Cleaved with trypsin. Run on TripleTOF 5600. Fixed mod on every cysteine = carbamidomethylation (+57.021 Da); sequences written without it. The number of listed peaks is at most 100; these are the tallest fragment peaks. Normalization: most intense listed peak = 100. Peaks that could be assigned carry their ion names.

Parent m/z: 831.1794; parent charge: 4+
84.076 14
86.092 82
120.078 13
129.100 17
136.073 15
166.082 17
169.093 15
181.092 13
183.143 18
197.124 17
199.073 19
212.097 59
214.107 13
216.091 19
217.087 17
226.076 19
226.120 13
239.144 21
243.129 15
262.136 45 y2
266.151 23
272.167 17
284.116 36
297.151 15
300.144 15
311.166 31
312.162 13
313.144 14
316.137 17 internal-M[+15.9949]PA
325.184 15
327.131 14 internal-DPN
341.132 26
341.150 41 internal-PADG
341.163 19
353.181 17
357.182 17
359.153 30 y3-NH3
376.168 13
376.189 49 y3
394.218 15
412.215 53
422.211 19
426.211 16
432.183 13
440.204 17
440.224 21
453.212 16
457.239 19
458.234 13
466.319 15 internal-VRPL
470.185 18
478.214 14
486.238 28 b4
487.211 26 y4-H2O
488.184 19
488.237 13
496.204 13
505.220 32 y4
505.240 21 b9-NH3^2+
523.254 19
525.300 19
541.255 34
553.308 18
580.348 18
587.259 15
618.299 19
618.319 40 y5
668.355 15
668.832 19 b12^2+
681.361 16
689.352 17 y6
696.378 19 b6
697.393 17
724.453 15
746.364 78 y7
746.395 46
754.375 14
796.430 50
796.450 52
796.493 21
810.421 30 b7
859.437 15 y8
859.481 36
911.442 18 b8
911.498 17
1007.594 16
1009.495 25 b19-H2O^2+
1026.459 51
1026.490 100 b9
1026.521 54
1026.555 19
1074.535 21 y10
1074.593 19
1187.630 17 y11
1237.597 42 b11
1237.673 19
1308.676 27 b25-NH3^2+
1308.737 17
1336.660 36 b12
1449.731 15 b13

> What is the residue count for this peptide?
Peptide length = 31 residues.

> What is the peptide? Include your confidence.
DDVRPLNTDPNVLVM[+15.9949]PADGVISQLGAIENDK
How sure: confident
Other contenders: none close

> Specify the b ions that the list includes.
b4, b6, b7, b8, b9, b11, b12 and b13.

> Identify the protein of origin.
Phosphatidylserine decarboxylase proenzyme (psd, A6TH77), residues 73 to 103.